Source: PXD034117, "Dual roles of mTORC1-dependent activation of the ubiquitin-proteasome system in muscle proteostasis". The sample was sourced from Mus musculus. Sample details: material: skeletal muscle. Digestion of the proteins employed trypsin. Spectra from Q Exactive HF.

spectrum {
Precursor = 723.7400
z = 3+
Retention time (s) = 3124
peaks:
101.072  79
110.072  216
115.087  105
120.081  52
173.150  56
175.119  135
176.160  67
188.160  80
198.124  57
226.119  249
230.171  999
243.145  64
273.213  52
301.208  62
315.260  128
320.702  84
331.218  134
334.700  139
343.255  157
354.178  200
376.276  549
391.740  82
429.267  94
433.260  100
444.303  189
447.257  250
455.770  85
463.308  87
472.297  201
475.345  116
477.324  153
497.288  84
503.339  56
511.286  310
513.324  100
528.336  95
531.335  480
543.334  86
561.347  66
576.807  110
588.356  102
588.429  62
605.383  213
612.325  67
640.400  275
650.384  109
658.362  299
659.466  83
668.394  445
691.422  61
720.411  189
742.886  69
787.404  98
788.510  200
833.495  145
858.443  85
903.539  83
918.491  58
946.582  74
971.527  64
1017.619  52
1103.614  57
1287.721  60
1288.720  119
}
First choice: (tmt)-TLSHPQQMALLDQTK(tmt)
Posterior probability: 90%
Other contenders: none
Backbone bonds with an ion: 13 of 14; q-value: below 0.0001; Neutral mass: 2168.198 Da; Residues whose order the peaks leave open: P5-Q6
Explained peaks:
| m/z | ion |
|---|---|
| 101.072 | imm Q |
| 110.072 | imm H |
| 198.124 | internal PQ-CO |
| 226.119 | internal PQ |
| 230.171 | whole tag |
| 331.218 | b1 |
| 334.700 | b4²⁺ |
| 354.178 | internal PQQ |
| 376.276 | y1 |
| 444.303 | b2 |
| 447.257 | b6²⁺ |
| 477.324 | y2 |
| 503.339 | a3 |
| 511.286 | b7²⁺ |
| 513.324 | b3-H2O |
| 531.335 | b3 |
| 576.807 | b8²⁺ |
| 588.356 | y3-NH3 |
| 605.383 | y3 |
| 612.325 | b9²⁺ |
| 640.400 | a4 |
| 650.384 | b4-H2O |
| 668.394 | b4 |
| 720.411 | y4 |
| 833.495 | y5 |
| 946.582 | y6 |
| 1017.619 | y7 |
Looks chimeric with: (tmt)-LEADALEVK(tmt)/2 at m/z 723.44, with b2 472.297, y2 475.345, b3 543.334, b4 658.362, y5 788.510, y6 903.539, b7 971.527, y8 1103.614